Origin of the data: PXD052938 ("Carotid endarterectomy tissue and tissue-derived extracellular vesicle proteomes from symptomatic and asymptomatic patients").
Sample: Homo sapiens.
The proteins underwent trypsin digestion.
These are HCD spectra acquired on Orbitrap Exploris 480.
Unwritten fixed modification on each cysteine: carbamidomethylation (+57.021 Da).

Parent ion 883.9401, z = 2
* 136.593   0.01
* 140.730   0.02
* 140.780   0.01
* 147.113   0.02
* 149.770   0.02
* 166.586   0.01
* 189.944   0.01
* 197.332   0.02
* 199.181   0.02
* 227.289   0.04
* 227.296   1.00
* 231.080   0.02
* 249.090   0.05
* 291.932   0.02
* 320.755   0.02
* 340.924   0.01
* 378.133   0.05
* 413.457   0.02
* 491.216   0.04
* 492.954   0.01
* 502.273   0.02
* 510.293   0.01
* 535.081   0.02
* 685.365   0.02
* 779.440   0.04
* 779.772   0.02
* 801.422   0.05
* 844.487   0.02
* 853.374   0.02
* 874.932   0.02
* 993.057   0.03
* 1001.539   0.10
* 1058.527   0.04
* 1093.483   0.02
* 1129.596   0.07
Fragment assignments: 1001.539 (y9+) | 1129.596 (y10+) | 249.090 (b2+) | 378.133 (b3+) | 801.422 (y7+) | 491.216 (b4+) | 874.932 (precursor-H2O++) | 853.374 (b7+) | 502.273 (y4+) | 231.080 (b2-H2O+)
Candidate sequences:
#1 M(+15.99)TELFQSLADLNNVR, probability 0.99
Modifications: oxidation on M1; Chemical formula: C75H123N21O26S; Calculated monoisotopic mass: 1765.8669 Da; Error: -0.7 ppm; Explained intensity: 22%; Bond coverage: 8 of 14; Protein match: Utrophin (UTRN, P46939); Residues: 2845-2859; Taxon: Homo sapiens; Neutral mass: 1765.866 Da; Order not fixed by the main ion series: M1-T2, A9-L11, N12-R15